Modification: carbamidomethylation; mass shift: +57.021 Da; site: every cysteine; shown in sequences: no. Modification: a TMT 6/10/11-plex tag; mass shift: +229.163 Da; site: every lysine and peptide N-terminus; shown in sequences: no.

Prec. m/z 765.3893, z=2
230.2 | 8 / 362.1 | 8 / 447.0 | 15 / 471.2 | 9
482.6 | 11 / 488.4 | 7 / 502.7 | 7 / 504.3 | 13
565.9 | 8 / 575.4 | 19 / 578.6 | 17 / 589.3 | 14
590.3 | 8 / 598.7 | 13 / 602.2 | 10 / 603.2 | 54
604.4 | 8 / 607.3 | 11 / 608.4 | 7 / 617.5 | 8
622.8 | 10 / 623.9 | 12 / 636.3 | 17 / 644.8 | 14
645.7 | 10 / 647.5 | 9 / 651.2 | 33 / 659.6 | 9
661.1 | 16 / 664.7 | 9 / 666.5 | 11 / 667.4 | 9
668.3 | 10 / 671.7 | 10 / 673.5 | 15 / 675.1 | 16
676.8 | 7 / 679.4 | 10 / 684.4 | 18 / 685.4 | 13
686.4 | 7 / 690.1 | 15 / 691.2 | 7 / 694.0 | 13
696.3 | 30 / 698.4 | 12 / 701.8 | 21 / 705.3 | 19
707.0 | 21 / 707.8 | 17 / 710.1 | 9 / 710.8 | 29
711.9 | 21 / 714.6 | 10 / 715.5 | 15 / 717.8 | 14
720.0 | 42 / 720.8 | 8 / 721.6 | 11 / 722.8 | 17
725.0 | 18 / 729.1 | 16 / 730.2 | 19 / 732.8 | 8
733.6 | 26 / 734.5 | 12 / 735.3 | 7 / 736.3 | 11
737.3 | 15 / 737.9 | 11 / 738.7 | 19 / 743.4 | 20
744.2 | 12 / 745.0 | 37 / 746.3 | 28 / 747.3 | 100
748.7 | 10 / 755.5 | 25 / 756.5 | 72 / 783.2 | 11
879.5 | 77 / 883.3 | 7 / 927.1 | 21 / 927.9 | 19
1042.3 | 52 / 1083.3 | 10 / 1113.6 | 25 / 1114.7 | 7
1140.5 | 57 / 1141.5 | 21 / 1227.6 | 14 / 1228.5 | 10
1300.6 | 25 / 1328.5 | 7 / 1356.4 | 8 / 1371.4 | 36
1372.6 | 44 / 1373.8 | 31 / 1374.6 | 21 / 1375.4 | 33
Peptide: CGGVYLYANQR - 0.99
Mods: only the fixed ones | Monoisotopic mass: 1528.7659 Da | Cleavages seen: 8 of 10 | Stretches of unproven order: Y5-L6, Q10-R11
Ion assignments: 362.1: a(1), 447.0: b(2), 471.2: y(4)-NH3, 488.4: y(4), 504.3: b(3), 603.2: b(4), 651.2: y(5), 756.5: precursor-H2O 2+, 879.5: b(6), 1042.3: b(7), 1083.3: y(9), 1113.6: b(8), 1114.7: b(8) iso1, 1140.5: y(10), 1141.5: y(10) iso1, 1227.6: b(9), 1228.5: b(9) iso1

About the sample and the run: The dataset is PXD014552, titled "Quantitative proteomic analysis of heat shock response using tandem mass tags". The sample is from Saccharomyces cerevisiae. Sample details: run type: fraction series; method: TMT 2-plex, multinotch SPS-MS3, Orbitrap Fusion; fraction: fraction 16. The fragment scans are low resolution (about ±0.5 m/z).